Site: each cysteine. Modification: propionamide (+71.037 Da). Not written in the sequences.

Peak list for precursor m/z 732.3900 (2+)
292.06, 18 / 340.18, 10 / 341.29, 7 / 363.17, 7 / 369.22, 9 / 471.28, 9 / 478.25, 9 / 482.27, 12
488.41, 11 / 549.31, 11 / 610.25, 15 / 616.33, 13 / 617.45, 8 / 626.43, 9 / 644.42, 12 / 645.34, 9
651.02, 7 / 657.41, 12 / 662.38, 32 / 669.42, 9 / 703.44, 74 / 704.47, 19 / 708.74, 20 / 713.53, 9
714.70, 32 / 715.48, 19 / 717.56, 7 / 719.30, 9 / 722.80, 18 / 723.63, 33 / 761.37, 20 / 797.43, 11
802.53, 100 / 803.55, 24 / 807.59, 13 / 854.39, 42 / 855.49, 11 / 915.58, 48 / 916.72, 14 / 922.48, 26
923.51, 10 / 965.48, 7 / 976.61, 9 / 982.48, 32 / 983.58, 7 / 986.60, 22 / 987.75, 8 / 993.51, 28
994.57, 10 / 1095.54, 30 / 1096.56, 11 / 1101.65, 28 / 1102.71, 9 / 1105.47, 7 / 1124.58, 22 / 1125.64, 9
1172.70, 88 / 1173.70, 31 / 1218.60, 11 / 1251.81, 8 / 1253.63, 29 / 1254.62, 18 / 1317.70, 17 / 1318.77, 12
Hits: {"YQADAIVSQEIVK": "almost certain, 99%"}
Mods: none
Theoretical neutral mass: 1462.7668 Da
Matched intensity: 57%
Bond coverage: 12 of 12
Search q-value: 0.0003
Precursor neutral mass: 1462.765 Da
Residues the ladder does not order: none
Annotated peaks:
488.41: y4
616.33: y5
703.44: y6
802.53: y7
915.58: y8
986.60: y9
1101.65: y10
1172.70: y11
651.02: y12^2+
292.06: b2
363.17: b3
478.25: b4
549.31: b5
662.38: b6
761.37: b7
976.61: b9
1105.47: b10
1218.60: b11
1317.70: b12
471.28: y4-17
644.42: b6-18
723.63: p-18^2+
704.47: y6 isotope
803.55: y7 isotope
916.72: y8 isotope
987.75: y9 isotope
1102.71: y10 isotope
1173.70: y11 isotope
1318.77: b12 isotope

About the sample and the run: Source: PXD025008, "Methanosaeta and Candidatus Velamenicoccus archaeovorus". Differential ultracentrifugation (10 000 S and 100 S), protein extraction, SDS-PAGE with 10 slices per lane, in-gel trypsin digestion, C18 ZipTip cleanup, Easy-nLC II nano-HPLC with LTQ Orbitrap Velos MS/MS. Experimental condition: run type: fraction series; organism: Methanosaeta and Candidatus Velamenicoccus archaeovorus (enrichment culture); material: cells; medium: methanogenic medium with limonene as carbon source; fraction: gel slice 10. Enzyme used for proteolysis: trypsin. The instrument in this experiment was LTQ Orbitrap Velos; ions were fragmented by CID. Fragment masses are of low resolution, good to about 0.5 m/z.